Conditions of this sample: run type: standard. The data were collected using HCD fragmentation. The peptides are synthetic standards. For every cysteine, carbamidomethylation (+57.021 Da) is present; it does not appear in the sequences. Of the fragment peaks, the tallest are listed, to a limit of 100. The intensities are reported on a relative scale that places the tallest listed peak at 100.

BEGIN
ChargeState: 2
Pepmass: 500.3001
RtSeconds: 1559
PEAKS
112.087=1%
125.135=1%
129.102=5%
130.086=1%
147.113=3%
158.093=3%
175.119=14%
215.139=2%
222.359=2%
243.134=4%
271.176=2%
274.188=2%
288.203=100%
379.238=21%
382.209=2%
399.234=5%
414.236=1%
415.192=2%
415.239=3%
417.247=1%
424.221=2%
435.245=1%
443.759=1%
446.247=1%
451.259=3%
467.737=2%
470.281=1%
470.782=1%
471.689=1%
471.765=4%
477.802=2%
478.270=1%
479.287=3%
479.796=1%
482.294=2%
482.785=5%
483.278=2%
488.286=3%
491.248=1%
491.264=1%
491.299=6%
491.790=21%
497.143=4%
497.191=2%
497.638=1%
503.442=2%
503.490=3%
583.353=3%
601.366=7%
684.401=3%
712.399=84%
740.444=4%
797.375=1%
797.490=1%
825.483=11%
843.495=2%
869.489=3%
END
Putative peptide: IERLAELR
Assignment confidence: 99%
Lower-ranked matches: none
Molecular formula: C43H78N14O13 | Calculated mass: 998.5873 Da | Mass error: -1.6 ppm | Share of listed intensity explained: 82% | Neutral mass: 998.586 Da
Peaks accounted for: 175.12 (y1), 288.20 (y2), 417.25 (y3), 488.29 (y4), 601.37 (y5), 379.24 (y6(2+)), 443.76 (y7(2+)), 243.13 (b2), 399.23 (b3), 583.35 (b5), 712.40 (b6), 825.48 (b7), 158.09 (y1-NH3), 271.18 (y2-NH3), 740.44 (y6-NH3), 869.49 (y7-NH3), 435.25 (y7-NH3(2+)), 382.21 (b3-NH3), 215.14 (a2), 684.40 (a6), 797.49 (a7), 491.30 (p-H2O(2+)), 491.79 (p-NH3(2+)), 112.09 (imm R-NH3)